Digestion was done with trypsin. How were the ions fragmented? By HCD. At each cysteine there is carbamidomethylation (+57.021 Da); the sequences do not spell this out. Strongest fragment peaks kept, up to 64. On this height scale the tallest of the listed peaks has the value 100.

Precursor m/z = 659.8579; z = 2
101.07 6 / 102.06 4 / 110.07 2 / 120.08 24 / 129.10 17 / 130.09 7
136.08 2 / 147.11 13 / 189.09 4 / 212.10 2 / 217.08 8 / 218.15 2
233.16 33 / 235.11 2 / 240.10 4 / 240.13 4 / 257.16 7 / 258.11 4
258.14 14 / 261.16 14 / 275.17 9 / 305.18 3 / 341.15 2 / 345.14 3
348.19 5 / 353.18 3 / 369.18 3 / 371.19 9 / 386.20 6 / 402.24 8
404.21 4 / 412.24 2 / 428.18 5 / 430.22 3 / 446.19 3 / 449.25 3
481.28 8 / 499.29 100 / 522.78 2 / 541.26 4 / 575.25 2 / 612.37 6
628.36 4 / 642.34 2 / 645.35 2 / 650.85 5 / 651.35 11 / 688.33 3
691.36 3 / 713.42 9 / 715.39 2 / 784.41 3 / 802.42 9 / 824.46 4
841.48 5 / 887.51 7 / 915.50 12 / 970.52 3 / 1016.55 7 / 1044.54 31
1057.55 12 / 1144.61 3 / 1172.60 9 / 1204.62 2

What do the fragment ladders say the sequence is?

Precursor (2+) at m/z 659.8579: neutral mass 1317.701 Da.

The y ions, taken from the C-terminus, build up from water plus a proton (19.018):
y1 147.11: +128.09 = K
y2 275.17: +128.06 = Q
y3 404.21: +129.04 = E
y ion 691.36: +287.15 = a gap consistent with M + R
Gap from the last y ion to MH+: 627.35 = residues left unassigned

Take a proton (1.007) as the start and read the b series from the N-terminus:
b ion 430.22: +429.21 = residues left unassigned
b ion 628.36: +198.14 = a gap consistent with V + V
b ion 715.39: +87.03 = S
b ion 802.42: +87.03 = S
b ion 915.50: +113.08 = L/I
b ion 1044.54: +129.04 = E
b ion 1172.60: +128.06 = Q
What remains between the final b ion and the whole peptide (MH+, less water)? 128.10 = K

From these steps alone: [429.21][198.14]SSLEQK. L = Leu or Ile.

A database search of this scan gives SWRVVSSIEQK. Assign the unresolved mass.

SWR accounts for the 429.21 gap (calc. 429.212).
VV accounts for the 198.14 gap (calc. 198.137).
The whole peptide comes to 1317.704 Da, against 1317.701 measured.

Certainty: 99%
Fragment ions: 499.29 (y4-H2O), 1044.54 (b9), 129.10 (y1-H2O), 258.14 (y2-NH3), 147.11 (y1), 915.50 (b8), 651.35 (precursor-NH3²⁺), 802.42 (b7), 275.17 (y2), 1172.60 (b10), 371.19 (int IEQ), 257.16 (y2-H2O), 130.09 (y1-NH3), 1016.55 (a9), 887.51 (a8), 101.07 (immonium Q), 386.20 (y3-H2O), 650.85 (precursor-H2O²⁺), 102.06 (immonium E), 628.36 (b5), 404.21 (y3), 240.10 (int EQ-H2O), 258.11 (int EQ), 691.36 (y6), 353.18 (int IEQ-H2O), 449.25 (b8-H2O²⁺), 1144.61 (a10), 784.41 (b7-H2O), 430.22 (b3), 715.39 (b6), 522.78 (b9²⁺)